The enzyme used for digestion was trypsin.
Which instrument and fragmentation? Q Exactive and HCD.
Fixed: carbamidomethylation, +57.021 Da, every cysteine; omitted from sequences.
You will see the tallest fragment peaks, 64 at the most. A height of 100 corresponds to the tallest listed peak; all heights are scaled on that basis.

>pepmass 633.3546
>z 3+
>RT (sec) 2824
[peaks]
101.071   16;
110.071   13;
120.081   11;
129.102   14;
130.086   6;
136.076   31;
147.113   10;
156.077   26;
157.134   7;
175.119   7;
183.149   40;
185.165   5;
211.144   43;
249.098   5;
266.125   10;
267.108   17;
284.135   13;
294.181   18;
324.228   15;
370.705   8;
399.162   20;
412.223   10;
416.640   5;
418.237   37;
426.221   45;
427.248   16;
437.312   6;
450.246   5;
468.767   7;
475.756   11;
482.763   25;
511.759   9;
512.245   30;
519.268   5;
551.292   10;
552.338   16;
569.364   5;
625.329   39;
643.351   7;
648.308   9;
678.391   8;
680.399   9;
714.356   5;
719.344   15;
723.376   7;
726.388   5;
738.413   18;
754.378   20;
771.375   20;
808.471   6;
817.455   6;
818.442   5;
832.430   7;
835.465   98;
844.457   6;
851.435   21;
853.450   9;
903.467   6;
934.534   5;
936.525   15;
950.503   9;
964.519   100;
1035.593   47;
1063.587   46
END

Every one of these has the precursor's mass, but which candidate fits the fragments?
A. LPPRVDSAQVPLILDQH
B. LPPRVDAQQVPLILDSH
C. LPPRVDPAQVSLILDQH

The peptide is LPPRVDSAQVPLILDQH (A). Matched b and y ions stand at 15 for A, 4 for B and 9 for C.

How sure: 0.99
Fragment ions:
ion	m/z
b9	964.519
y7	835.465
a10	1035.593
b10	1063.587
b2	211.144
a2	183.149
y5	625.329
y7++	418.237
y4	512.245
y1	156.077
b9++	482.763
y3	399.162
y6	738.413
y2-NH3	267.108
internal-PLILD	552.338
Imm-Q	101.071
internal-PLI	324.228
a9	936.525
y2	284.135
Imm-H	110.071
y2-H2O	266.125
internal-PLILDQ	680.399
b6	678.391
y7-H2O	817.455
y15++	844.457
internal-PLIL	437.312
y8	934.534